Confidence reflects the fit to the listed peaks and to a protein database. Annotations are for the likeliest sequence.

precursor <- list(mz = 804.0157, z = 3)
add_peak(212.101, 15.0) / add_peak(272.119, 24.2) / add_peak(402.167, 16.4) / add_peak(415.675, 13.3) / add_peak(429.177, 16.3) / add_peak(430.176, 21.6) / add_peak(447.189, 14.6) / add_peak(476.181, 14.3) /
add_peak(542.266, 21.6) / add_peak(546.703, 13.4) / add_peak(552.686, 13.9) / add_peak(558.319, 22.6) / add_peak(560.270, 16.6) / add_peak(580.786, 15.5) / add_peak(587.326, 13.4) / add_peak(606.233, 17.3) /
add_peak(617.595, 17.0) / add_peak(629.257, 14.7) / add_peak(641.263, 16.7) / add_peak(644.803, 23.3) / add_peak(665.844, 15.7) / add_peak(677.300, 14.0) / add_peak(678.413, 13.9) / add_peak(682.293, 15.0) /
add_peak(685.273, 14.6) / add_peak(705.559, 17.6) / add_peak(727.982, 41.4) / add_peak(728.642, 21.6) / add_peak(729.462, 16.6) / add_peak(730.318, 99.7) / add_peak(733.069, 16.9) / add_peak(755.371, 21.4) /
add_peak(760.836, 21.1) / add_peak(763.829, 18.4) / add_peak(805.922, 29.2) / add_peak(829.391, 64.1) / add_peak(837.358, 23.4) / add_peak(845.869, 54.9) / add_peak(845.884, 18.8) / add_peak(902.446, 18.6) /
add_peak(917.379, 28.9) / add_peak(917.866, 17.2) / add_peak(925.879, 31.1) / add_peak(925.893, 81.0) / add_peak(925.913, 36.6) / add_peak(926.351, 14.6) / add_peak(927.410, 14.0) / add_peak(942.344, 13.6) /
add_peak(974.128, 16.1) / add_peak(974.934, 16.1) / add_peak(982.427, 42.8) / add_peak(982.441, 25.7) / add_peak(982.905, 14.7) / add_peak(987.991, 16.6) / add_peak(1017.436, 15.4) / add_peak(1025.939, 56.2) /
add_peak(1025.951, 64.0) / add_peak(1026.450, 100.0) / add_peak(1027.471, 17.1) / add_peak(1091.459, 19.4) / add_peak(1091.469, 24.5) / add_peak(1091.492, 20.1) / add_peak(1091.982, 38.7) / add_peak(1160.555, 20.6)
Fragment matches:
y6 730.318
y7 829.391
y10 1160.555
y10++ 580.786
y11++ 644.803
y15++ 845.869
y16++ 925.879
y17++ 982.427
y18++ 1025.939
y19++ 1091.469
y19+++ 727.982
b4 447.189
b5 560.270
y5-H2O 641.263
y15-NH3++ 837.358
y16-NH3++ 917.379
y18-NH3++ 1017.436
b4-H2O 429.177
b5-H2O 542.266
y18++ isotope 1026.450
Best match: DIMSLC(cam)NGC(cam)AQSMIVADHEMK
Confidence: probable, 90%
Could also be: nothing close
Modified residues: carbamidomethylation on C6 and carbamidomethylation on C9
Molecular formula: C96H160N28O34S5
Error: -0.1 ppm
Taxon: Candidatus Lokiarchaeum

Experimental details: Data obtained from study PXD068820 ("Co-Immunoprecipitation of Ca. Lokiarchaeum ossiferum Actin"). The biological source of the sample is Candidatus Lokiarchaeum ossiferum. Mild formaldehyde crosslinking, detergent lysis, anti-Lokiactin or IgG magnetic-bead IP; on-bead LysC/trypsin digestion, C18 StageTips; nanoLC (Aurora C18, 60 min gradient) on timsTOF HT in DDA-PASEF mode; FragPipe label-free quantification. Recorded for this sample: material: formaldehyde-crosslinked cell lysate; treatment: IgG beads (control); extract: immunoprecipitation, on-bead digest. Proteins were digested with trypsin. Spectra from timsTOF HT.